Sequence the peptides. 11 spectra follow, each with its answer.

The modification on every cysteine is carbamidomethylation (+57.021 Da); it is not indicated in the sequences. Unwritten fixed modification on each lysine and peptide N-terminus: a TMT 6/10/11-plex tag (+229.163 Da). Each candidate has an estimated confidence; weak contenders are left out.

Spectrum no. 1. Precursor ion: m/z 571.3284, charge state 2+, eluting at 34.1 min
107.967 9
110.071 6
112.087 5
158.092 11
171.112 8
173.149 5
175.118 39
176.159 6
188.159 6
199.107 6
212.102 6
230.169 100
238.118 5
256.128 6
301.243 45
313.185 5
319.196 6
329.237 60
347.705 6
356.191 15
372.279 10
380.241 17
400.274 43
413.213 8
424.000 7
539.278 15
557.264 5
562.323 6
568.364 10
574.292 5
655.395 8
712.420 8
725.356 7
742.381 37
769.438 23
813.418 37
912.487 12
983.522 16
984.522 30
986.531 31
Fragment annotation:
230.169 tag ion
329.237 b1
301.243 a1
400.274 b2
175.118 y1
813.418 y9
742.381 y8
769.438 b7
356.191 y3-NH3
158.092 y1-NH3
568.364 b4
372.279 a2
413.213 y4-NH3
655.395 b5
171.112 int. PT-CO
712.420 b6
725.356 y8-NH3
199.107 int. PT
256.128 int. PAS
562.323 parent-H2O++
212.102 int. GGP
112.087 immonium R-NH3
557.264 y6-NH3
574.292 y6
238.118 int. PAS-H2O
Potential peptides: {"VAPASGGPTR": "confident, 99%"}
Explained intensity: 74%

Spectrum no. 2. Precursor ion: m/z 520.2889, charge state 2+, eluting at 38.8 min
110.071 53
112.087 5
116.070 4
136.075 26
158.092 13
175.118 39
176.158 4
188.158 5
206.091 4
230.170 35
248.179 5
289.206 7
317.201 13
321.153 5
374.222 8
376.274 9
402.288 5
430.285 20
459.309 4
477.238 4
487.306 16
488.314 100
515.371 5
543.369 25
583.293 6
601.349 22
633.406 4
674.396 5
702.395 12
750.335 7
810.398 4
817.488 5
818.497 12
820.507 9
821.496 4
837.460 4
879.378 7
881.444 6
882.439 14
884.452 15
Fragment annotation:
175.118 y1
230.170 tag ion
136.075 immonium Y
601.349 b4
487.306 b3
158.092 y1-NH3
702.395 b5
374.222 b2
674.396 a5
112.087 immonium R-NH3
321.153 y2-NH3
459.309 a3
Potential peptides: {"GSLNTYR": "probable, 95%"}
Explained intensity: 35%

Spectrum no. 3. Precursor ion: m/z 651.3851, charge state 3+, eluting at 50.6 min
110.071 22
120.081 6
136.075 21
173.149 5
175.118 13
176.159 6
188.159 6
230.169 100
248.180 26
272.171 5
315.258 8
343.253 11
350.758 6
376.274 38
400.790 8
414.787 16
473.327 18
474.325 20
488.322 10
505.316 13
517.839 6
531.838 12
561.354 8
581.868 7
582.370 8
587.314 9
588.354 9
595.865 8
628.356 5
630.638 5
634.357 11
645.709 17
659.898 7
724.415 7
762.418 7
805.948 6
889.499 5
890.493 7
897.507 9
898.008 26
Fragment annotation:
230.169 tag ion
376.274 y1
645.709 parent-NH3+++
414.787 b3++
505.316 y2
531.838 b5++
343.253 b1
634.357 y3
488.322 b4++
595.865 b6++
315.258 a1
659.898 b7++
762.418 y4
724.415 b8++
120.081 immonium F
350.758 b2++
Potential peptides: {"IKQFSQQEEK": "confident, 99%"}
Explained intensity: 51%

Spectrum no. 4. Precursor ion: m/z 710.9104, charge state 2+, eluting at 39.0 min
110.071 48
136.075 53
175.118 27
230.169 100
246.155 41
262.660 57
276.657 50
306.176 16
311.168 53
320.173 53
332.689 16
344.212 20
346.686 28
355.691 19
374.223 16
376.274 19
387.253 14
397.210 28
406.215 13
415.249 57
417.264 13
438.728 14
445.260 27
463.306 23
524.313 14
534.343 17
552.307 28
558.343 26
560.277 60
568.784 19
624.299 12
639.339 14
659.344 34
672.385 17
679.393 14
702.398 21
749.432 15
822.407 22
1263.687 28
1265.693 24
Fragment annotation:
230.169 tag ion
445.260 b3
558.343 b4
463.306 y2
702.398 parent-NH3++
376.274 y1
672.385 b5
534.343 y3
374.223 b2
749.432 y5
417.264 a3
Potential peptides: {"GSALNSQASK": "confident, 99%"}
Explained intensity: 25%

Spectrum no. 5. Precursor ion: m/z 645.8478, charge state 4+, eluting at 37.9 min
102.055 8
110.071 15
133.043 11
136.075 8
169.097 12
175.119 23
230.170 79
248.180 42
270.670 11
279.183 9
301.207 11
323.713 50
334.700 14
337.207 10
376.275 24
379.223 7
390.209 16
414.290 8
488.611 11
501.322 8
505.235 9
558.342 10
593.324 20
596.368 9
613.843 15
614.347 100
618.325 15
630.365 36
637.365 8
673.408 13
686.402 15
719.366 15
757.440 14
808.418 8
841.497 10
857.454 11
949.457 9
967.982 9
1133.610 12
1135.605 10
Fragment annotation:
230.170 tag ion
323.713 y3++
630.365 b4
376.275 y1
301.207 b1
488.611 y8+++
967.982 b14++
501.322 b3
414.290 b2
102.055 immonium E
Potential peptides: {"ALSEVSGEDSEEKDNRK": "probable, 90%"}
Explained intensity: 34%

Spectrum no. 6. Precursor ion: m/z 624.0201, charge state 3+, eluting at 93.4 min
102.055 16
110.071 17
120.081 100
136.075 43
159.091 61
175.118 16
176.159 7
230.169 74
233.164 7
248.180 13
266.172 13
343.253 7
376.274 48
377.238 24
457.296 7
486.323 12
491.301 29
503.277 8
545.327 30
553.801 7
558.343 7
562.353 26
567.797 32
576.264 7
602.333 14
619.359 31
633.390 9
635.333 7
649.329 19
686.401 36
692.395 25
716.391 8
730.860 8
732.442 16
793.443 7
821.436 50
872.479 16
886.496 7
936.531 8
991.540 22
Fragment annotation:
120.081 immonium F
230.169 tag ion
821.436 b5
619.359 y3
545.327 b3
491.301 y2
692.395 b4
377.238 b1
991.540 b7
732.442 y4
102.055 immonium E
602.333 y3-NH3
936.531 y6
793.443 a5
Potential peptides: {"FPAFELGFLQKD": "confident, 99%"}
Explained intensity: 50%

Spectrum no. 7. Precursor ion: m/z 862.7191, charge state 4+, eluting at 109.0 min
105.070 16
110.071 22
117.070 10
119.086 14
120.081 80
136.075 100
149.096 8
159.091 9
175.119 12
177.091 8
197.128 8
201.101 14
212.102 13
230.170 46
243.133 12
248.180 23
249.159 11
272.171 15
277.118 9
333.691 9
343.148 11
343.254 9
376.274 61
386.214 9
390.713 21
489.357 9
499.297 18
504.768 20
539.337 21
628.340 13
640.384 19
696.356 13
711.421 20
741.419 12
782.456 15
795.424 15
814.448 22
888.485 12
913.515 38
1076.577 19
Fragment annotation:
136.075 immonium Y
120.081 immonium F
376.274 y1
230.170 tag ion
913.515 b7
814.448 b6
539.337 y2
711.421 y4
1076.577 b8
640.384 y3
782.456 y5
243.133 int. EL
343.254 b1
277.118 int. FE
Potential peptides: {"LDELGGVYLQFEEGLELTALFVAATYK": "probable, 90%"}
Explained intensity: 58%

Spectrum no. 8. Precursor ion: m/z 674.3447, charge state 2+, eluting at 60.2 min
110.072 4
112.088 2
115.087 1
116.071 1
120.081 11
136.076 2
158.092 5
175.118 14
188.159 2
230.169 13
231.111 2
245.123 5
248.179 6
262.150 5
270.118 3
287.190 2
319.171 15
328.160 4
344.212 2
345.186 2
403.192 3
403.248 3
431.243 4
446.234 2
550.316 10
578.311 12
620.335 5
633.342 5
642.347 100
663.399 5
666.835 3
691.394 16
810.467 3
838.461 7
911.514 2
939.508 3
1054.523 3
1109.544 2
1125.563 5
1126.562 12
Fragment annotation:
642.347 parent-CH4SO++
691.394 b5
175.118 y1
230.169 tag ion
578.311 b4
120.081 immonium F
550.316 a4
838.461 b6
158.092 y1-NH3
245.123 y2-NH3
663.399 a5
262.150 y2
431.243 b3
939.508 b7
403.248 a3
810.467 a6
287.190 b1
911.514 a7
344.212 b2
446.234 y4-CH4SO
112.088 immonium R-NH3
345.186 y3-CH4SO
Potential peptides: {"GGSFLFTM[Oxidation]SR": "confident, 99%"}
Explained intensity: 74%

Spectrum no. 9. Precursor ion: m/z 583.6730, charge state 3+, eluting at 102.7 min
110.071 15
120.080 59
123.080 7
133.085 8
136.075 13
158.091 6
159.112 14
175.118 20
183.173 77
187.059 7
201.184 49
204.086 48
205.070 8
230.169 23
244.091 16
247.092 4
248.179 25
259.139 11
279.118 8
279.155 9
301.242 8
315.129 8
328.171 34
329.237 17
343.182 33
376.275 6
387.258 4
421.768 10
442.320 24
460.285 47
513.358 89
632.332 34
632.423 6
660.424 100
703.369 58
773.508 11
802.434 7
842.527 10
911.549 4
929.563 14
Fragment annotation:
660.424 b4
513.358 b3
120.080 immonium F
703.369 y7
460.285 y4
632.332 y6
343.182 y7-H2O++
442.320 b2
230.169 tag ion
175.118 y1
329.237 b1
244.091 int. AGD
929.563 b7-H2O
259.139 y2-NH3
773.508 b5
842.527 b6-H2O
279.155 y5-H2O++
301.242 a1
315.129 int. AGDA
802.434 y8
158.091 y1-NH3
Potential peptides: {"VLAFLSSVAGDALTR": "confident, 99%"}
Explained intensity: 64%

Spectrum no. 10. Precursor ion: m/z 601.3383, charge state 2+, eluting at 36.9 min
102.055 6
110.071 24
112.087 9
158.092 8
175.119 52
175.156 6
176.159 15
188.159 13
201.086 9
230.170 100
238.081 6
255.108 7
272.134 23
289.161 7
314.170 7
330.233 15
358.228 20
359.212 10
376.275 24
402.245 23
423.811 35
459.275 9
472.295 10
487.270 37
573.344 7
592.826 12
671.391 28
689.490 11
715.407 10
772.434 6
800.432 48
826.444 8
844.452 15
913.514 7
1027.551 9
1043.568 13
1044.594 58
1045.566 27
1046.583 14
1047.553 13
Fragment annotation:
230.170 tag ion
175.119 y1
800.432 b5
487.270 b2
671.391 b4
402.245 y3
272.134 y2-NH3
358.228 b1
330.233 a1
844.452 y7
592.826 parent-NH3++
715.407 y6
459.275 a2
112.087 immonium R-NH3
201.086 int. AE
1027.551 b7
826.444 y7-H2O
158.092 y1-NH3
314.170 int. EIA
289.161 y2
913.514 b6
102.055 immonium E
772.434 a5
Potential peptides: {"QEIAEINR": "confident, 99%"}
Explained intensity: 62%

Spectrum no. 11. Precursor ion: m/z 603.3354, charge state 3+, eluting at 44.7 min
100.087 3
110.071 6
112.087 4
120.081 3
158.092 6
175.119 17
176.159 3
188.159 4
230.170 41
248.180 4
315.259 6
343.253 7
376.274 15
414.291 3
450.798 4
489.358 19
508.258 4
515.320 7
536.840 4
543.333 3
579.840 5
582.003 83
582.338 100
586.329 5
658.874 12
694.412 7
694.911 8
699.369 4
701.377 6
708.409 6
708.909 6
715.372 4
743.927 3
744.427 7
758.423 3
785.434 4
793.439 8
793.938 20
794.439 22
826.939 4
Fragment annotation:
582.338 parent-CH4SO+++ 13C
582.003 parent-CH4SO+++
230.170 tag ion
175.119 y1
658.874 b8++
343.253 b1
515.320 b5++
708.909 b9++ 13C
708.409 b9++
315.259 a1
158.092 y1-NH3
579.840 b6++
586.329 y6-CH4SO
450.798 b4++
715.372 y7-CH4SO
112.087 immonium R-NH3
414.291 b2
543.333 b3
743.927 b10++
Potential peptides: {"LAEKEETGVAM[Oxidation]R": "confident, 99%"}
Explained intensity: 67%

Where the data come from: Taxonomy: Mus musculus. Sample details: material: CD4+ T cell blasts; extract: streptavidin affinity purification; mixed: p110δ-AviTag vs control pull-down, unstimulated vs TCR-stimulated. Digestion: trypsin. For these measurements the instrument was Q Exactive Plus and fragmentation was done by HCD.